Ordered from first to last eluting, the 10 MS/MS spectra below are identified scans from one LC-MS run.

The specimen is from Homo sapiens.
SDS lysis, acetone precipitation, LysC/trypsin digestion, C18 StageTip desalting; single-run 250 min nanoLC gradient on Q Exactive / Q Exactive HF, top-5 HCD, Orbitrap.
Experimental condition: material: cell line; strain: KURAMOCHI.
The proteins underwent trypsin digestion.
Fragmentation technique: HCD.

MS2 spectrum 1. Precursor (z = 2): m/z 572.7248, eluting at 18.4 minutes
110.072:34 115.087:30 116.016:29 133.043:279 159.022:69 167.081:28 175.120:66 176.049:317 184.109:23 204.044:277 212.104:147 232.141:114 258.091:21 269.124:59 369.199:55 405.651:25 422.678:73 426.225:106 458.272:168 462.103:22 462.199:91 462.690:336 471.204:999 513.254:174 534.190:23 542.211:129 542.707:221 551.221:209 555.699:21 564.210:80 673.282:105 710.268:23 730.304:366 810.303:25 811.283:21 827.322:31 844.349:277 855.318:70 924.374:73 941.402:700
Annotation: 175.12 y1; 232.14 y2; 369.20 y3; 426.23 y4; 513.25 y5; 673.28 y6; 730.30 y7; 844.35 y8; 422.68 y8++; 941.40 y9; 471.20 y9++; 204.04 b1; 827.32 y8-NH3; 924.37 y9-NH3; 462.20 y9-H2O++; 462.69 y9-NH3++; 176.05 a1; 564.21 precursor-NH3++; 184.11 int PN-CO; 212.10 int PN; 269.12 int PNG; 110.07 imm(H); 133.04 imm(C(cam))
Candidate: (carb)-C(cam)PNGC(cam)SGHGR - very strong

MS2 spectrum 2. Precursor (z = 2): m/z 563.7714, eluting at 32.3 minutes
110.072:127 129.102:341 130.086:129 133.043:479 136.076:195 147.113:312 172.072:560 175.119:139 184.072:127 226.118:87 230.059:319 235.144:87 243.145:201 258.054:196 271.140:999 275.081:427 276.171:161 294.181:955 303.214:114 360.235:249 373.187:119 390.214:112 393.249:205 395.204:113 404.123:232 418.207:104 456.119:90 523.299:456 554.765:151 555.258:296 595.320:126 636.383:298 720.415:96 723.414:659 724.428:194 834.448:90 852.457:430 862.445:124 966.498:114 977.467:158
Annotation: 147.11 y1; 303.21 y2; 360.24 y3; 523.30 y4; 636.38 y5; 723.41 y6; 852.46 y7; 966.50 y8; 275.08 b2; 404.12 b3; 129.10 y1-H2O; 130.09 y1-NH3; 834.45 y7-H2O; 258.05 b2-NH3; 133.04 a1; 554.77 precursor-H2O++; 555.26 precursor-NH3++; 136.08 imm(Y)
Candidate: C(cam)NESLYGRK - very strong

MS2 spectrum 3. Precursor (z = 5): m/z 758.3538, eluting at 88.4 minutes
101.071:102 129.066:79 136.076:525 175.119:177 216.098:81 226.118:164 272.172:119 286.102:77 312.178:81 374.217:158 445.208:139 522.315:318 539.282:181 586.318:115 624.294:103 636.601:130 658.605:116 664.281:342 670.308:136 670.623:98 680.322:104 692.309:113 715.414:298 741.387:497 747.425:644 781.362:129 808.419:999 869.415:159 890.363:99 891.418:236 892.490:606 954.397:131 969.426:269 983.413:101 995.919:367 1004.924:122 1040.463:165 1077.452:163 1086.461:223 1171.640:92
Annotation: 175.12 y1; 312.18 y2; 522.32 y4; 747.43 y6; 374.22 y6++; 1171.64 y10; 586.32 y10++; 808.42 y14++; 539.28 y14+++; 890.36 b16++; 954.40 b17++; 636.60 b17+++; 1004.92 b18++; 1086.46 b19++; 286.10 b3-H2O; 969.43 b9-H2O; 995.92 b18-H2O++; 1077.45 b19-H2O++; 226.12 int PQ; 445.21 int PPYS; 101.07 imm(Q); 136.08 imm(Y)
Candidate: SSEPVREDSSGMHHENQTYPPYSPQAQPQPIHR at M+1 - strong

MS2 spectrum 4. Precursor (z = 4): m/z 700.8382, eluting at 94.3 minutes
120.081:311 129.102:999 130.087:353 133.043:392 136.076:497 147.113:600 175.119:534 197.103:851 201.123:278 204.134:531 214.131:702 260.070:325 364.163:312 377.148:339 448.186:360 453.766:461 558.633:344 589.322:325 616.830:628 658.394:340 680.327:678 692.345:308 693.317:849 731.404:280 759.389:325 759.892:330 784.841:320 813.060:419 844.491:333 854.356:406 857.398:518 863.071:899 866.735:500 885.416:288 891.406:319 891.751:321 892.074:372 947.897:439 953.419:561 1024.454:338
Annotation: 147.11 y1; 204.13 y2; 364.16 y3; 784.84 y13++; 947.90 y17++; 863.07 y24+++; 214.13 b2; 453.77 b9++; 616.83 b13++; 759.39 b16++; 558.63 b17+++; 813.06 b23+++; 885.42 b25+++; 129.10 y1-H2O; 130.09 y1-NH3; 197.10 b2-NH3; 201.12 int VT; 120.08 imm(F); 133.04 imm(C(cam)); 759.89 b16++ M+1
Candidate: GRPAVTAPRPGGDAVDRPFQC(cam)AC(cam)C(cam)GK - strong

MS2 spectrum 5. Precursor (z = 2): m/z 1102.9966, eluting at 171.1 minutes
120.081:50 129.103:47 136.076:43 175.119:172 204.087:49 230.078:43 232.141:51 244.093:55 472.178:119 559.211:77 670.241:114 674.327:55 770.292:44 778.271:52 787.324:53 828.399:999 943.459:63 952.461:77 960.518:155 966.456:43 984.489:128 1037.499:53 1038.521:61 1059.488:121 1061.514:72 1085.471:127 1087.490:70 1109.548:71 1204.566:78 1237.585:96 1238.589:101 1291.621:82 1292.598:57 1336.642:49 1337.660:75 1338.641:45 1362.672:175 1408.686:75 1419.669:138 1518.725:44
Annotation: 175.12 y1; 674.33 y5; 828.40 y7; 984.49 y9; 1204.57 y11; 1291.62 y12; 1419.67 y14; 1518.73 y15; 670.24 b6-NH3; 244.09 int EN; 136.08 imm(Y)
Candidate: (ac)-AENNSEVGASGYGVPGPTWDR - strong

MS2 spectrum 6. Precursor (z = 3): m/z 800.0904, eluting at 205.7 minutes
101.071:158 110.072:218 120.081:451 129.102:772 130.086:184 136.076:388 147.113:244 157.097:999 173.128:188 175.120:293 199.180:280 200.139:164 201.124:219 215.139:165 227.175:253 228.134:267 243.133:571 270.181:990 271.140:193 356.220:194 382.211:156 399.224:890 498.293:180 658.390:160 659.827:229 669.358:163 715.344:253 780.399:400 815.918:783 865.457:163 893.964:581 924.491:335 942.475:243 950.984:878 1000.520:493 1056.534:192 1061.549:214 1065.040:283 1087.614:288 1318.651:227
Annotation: 175.12 y1; 658.39 y6; 924.49 y8; 1061.55 y9; 1318.65 y12; 659.83 y12++; 780.40 y14++; 815.92 y15++; 865.46 y16++; 893.96 y17++; 950.98 y18++; 1000.52 y19++; 1065.04 y20++; 157.10 b1; 270.18 b2; 399.22 b3; 498.29 b4; 669.36 b6; 715.34 y13-NH3++; 942.48 y18-NH3++; 1056.53 y20-NH3++; 129.10 a1; 215.14 int LE-CO; 228.13 int GVA; 243.13 int LE; 271.14 int VNG; 101.07 imm(Q); 110.07 imm(H)
Candidate: (carb)-LLEVNGVALQGAEHHEAVEALR - very strong

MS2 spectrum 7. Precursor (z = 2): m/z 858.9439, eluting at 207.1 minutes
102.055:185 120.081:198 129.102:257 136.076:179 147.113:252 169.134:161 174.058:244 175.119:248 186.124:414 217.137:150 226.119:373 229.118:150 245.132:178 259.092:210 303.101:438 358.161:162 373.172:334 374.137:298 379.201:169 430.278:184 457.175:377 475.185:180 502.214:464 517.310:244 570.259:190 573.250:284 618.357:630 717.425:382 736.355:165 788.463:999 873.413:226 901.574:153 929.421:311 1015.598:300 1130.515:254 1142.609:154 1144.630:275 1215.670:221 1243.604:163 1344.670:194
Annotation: 175.12 y1; 430.28 y4; 517.31 y5; 618.36 y6; 717.43 y7; 788.46 y8; 1015.60 y10; 1144.63 y11; 1215.67 y12; 373.17 b3; 502.21 b4; 573.25 b5; 929.42 b8; 226.12 b2-H2O; 229.12 int VE; 259.09 int EE; 358.16 int VEE; 102.06 imm(E)
Candidate: (carb)-TVEEAENIAVTSGVVR - very strong

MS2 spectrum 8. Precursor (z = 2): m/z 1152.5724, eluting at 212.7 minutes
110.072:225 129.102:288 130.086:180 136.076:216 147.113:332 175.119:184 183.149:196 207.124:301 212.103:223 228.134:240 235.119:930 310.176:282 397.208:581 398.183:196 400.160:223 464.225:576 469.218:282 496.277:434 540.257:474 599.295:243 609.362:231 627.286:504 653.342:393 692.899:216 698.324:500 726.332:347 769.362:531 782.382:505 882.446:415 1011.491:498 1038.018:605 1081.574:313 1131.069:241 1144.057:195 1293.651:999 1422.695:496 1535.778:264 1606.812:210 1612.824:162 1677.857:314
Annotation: 147.11 y1; 310.18 y2; 397.21 y3; 496.28 y4; 609.36 y5; 1081.57 y10; 1293.65 y12; 1422.70 y13; 1535.78 y14; 1606.81 y15; 1677.86 y16; 1038.02 y19++; 464.23 b4; 627.29 b5; 698.32 b6; 769.36 b7; 882.45 b8; 1011.49 b9; 726.33 b14++; 129.10 y1-H2O; 130.09 y1-NH3; 212.10 b2-H2O; 599.30 a5; 1144.06 precursor-NH3++; 207.12 int PH-CO; 235.12 int PH; 398.18 int PHY; 469.22 int PHYA; 540.26 int PHYAA; 653.34 int PHYAAI; 110.07 imm(H); 136.08 imm(Y)
Candidate: (carb)-SVPHYAAIEPDGNGLMIVSYK - very strong

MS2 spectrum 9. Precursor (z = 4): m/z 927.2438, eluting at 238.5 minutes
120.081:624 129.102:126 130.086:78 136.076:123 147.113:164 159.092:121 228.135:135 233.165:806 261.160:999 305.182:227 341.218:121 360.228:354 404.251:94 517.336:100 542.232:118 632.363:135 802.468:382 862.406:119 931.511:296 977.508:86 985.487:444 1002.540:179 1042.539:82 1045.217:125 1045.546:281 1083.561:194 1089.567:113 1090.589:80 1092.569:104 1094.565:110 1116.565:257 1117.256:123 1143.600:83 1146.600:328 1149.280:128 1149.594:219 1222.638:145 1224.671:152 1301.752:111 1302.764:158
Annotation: 147.11 y1; 305.18 y3; 404.25 y4; 517.34 y5; 632.36 y6; 802.47 y8; 931.51 y9; 1002.54 y10; 1146.60 y12; 977.51 y20++; 1094.57 y22++; 1045.22 y30+++; 1149.28 y33+++; 261.16 b2; 360.23 b3; 129.10 y1-H2O; 130.09 y1-NH3; 1222.64 b22-NH3++; 233.17 a2; 120.08 imm(F); 1045.55 y30+++ M+1
Candidate: LFVVNPQEVHELIPHPDQLGPTVGSAEGLDLVSAK - strong

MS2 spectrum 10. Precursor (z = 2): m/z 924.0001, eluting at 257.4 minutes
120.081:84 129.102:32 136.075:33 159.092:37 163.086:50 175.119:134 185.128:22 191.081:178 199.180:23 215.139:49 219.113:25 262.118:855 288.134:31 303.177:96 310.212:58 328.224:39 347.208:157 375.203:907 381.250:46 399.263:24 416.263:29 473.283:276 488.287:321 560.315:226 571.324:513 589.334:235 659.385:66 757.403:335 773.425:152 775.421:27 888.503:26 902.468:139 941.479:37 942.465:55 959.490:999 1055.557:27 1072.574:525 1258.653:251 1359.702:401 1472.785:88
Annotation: 175.12 y1; 303.18 y2; 416.26 y3; 473.28 y4; 560.32 y5; 659.39 y6; 773.43 y7; 902.47 y8; 959.49 y9; 1072.57 y10; 1258.65 y11; 1359.70 y12; 1472.79 y13; 191.08 b1; 262.12 b2; 375.20 b3; 488.29 b4; 589.33 b5; 775.42 b6; 888.50 b7; 941.48 y9-H2O; 942.47 y9-NH3; 1055.56 y10-NH3; 571.32 b5-H2O; 757.40 b6-H2O; 163.09 a1; 347.21 a3; 185.13 int AL; 215.14 int IT; 288.13 int TW; 310.21 int LIT-H2O; 328.22 int LIT; 399.26 int ALIT; 120.08 imm(F); 159.09 imm(W)
Candidate: (carb)-FALITWIGENVSGLQR - very strong